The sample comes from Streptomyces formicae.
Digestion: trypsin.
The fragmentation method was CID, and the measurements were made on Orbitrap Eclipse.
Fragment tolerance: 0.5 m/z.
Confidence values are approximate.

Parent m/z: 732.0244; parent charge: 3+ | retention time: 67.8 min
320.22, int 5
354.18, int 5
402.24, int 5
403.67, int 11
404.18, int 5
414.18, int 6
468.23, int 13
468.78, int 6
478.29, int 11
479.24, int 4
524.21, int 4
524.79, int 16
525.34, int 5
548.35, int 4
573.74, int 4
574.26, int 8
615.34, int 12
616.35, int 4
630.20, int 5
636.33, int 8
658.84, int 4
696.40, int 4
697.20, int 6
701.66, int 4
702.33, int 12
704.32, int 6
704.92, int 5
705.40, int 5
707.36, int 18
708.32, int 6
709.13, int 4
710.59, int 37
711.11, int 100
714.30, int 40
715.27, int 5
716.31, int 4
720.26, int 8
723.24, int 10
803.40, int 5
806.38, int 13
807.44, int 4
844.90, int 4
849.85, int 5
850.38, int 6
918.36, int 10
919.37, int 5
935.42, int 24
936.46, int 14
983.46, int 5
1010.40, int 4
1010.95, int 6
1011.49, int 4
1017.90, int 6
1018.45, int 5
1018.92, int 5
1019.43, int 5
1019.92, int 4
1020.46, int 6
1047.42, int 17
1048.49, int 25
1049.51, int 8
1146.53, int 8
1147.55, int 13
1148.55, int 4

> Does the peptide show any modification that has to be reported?
Yes. To report: a TMTpro tag on the N-terminus and oxidation on M15.

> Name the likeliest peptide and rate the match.
(+304.21)-DTDAVELVEDTSHGM(+15.99)VR
Confidence: 99%

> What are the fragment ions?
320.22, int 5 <?>
354.18, int 5 <?>
402.24, int 5 <?>
403.67, int 11 <b(5)++>
404.18, int 5 <y(3)-NH3>
414.18, int 6 <?>
468.23, int 13 <b(6)++>
468.78, int 6 <?>
478.29, int 11 <y(4)>
479.24, int 4 <y(4) 13C>
524.21, int 4 <y(9)++>
524.79, int 16 <?>
525.34, int 5 <?>
548.35, int 4 <?>
573.74, int 4 <y(10)++>
574.26, int 8 <?>
615.34, int 12 <y(5)>
616.35, int 4 <y(5) 13C>
630.20, int 5 <?>
636.33, int 8 <b(3)>
658.84, int 4 <?>
696.40, int 4 <b(10)++>
697.20, int 6 <?>
701.66, int 4 <?>
702.33, int 12 <y(6)>
704.32, int 6 <?>
704.92, int 5 <?>
705.40, int 5 <?>
707.36, int 18 <b(4)>
708.32, int 6 <b(4) 13C>
709.13, int 4 <?>
710.59, int 37 <?>
711.11, int 100 <?>
714.30, int 40 <?>
715.27, int 5 <?>
716.31, int 4 <?>
720.26, int 8 <?>
723.24, int 10 <?>
803.40, int 5 <y(7)>
806.38, int 13 <b(5)>
807.44, int 4 <b(5) 13C>
844.90, int 4 <?>
849.85, int 5 <?>
850.38, int 6 <?>
918.36, int 10 <y(8)>
919.37, int 5 <y(8) 13C>
935.42, int 24 <b(6)>
936.46, int 14 <b(6) 13C>
983.46, int 5 <?>
1010.40, int 4 <?>
1010.95, int 6 <?>
1011.49, int 4 <?>
1017.90, int 6 <?>
1018.45, int 5 <?>
1018.92, int 5 <?>
1019.43, int 5 <?>
1019.92, int 4 <?>
1020.46, int 6 <?>
1047.42, int 17 <y(9)>
1048.49, int 25 <b(7)>
1049.51, int 8 <b(7) 13C>
1146.53, int 8 <y(10)>
1147.55, int 13 <b(8)>
1148.55, int 4 <b(8) 13C>